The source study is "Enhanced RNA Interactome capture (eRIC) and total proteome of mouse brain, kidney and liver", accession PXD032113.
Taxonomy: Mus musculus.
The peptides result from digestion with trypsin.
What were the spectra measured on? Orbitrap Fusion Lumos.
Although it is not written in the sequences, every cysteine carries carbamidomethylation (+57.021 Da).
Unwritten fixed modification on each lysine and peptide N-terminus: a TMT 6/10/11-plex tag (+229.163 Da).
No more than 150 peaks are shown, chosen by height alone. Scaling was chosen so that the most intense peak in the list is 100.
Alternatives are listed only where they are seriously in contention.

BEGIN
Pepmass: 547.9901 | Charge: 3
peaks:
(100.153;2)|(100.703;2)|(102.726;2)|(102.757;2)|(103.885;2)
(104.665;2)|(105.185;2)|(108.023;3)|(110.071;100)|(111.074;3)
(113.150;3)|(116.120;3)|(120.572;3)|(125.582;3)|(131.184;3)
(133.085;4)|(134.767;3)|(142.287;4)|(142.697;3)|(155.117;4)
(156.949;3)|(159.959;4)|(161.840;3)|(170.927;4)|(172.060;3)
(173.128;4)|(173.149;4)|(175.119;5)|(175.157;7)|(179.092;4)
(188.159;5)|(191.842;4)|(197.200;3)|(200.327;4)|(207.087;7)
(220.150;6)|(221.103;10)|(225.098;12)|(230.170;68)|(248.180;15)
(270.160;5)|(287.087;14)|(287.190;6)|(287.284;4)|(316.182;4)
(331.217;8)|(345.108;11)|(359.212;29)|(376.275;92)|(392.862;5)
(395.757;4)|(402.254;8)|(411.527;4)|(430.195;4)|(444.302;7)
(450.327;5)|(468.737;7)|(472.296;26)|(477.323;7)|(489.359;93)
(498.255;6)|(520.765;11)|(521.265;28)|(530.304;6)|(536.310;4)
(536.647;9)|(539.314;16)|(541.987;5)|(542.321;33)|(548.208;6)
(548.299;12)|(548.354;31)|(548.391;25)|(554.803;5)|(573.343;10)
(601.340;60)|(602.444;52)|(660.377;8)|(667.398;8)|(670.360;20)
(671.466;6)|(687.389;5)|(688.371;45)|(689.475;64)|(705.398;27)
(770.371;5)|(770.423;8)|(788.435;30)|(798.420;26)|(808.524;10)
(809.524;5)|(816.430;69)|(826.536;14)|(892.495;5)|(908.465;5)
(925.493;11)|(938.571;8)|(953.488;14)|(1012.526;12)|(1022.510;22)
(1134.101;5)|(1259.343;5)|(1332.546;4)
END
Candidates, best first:
- ELESQHSILK (confidence 0.99)
Theoretical neutral mass: 1640.9503 Da | Mass error: -1.1 ppm | Explained intensity: 65% | Species: Mus musculus | Order not shown by the fragments: none
Peak labels:
| m/z | ion |
|---|---|
| 110.071 | immonium H |
| 111.074 | immonium H isotope |
| 207.087 | HS-H2O internal |
| 225.098 | HS internal |
| 230.170 | intact tag |
| 331.217 | a1 |
| 359.212 | b1 |
| 376.275 | y1 |
| 444.302 | a2 |
| 468.737 | b6-NH3²⁺ |
| 472.296 | b2 |
| 489.359 | y2 |
| 520.765 | b7²⁺ |
| 541.987 | prec-H2O³⁺ |
| 573.343 | a3 |
| 601.340 | b3 |
| 602.444 | y3 |
| 660.377 | a4 |
| 670.360 | b4-H2O |
| 671.466 | y4-H2O |
| 688.371 | b4 |
| 689.475 | y4 |
| 788.435 | a5 |
| 798.420 | b5-H2O |
| 808.524 | y5-H2O |
| 809.524 | y5-H2O isotope |
| 816.430 | b5 |
| 826.536 | y5 |
| 925.493 | a6 |
| 953.488 | b6 |
| 1022.510 | b7-H2O |